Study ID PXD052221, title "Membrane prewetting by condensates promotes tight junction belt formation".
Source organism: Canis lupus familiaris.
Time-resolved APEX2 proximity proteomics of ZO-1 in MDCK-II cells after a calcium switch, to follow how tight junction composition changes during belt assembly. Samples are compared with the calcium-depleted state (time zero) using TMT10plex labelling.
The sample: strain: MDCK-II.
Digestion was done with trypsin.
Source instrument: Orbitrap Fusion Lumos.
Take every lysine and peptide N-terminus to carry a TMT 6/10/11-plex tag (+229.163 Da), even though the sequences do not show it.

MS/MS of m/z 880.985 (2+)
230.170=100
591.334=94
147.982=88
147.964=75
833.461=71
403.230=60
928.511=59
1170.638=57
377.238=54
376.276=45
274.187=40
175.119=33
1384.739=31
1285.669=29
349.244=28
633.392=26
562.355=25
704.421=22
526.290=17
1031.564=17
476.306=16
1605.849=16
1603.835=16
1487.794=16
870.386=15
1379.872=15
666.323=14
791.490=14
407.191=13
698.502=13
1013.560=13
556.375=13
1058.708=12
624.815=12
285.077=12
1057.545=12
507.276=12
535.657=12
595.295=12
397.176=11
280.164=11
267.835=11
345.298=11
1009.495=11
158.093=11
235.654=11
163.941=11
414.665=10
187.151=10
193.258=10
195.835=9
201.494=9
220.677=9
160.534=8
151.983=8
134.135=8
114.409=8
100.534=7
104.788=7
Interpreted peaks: y1 at 175.12, y2 at 274.19, y3 at 403.23, y8 at 928.51, y9 at 1057.55, y10 at 1170.64, y11 at 1285.67, y12 at 1384.74, b1 at 377.24, b2 at 476.31, b3 at 591.33, b4 at 704.42, b5 at 833.46, b7 at 1031.56, b11 at 1487.79, y1-NH3 at 158.09, b7-H2O at 1013.56, a1 at 349.24, int PTVID at 526.29, cleaved tag at 230.17
Sequence: FVDLEPTVIDEVR [0.99]
PTMs: only the fixed ones; Elemental formula: C77[13C]4H130N17[15N]O25; Calculated mass: 1759.9559 Da; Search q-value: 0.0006; Order not fixed by the main ion series: P6-T7, V8-D10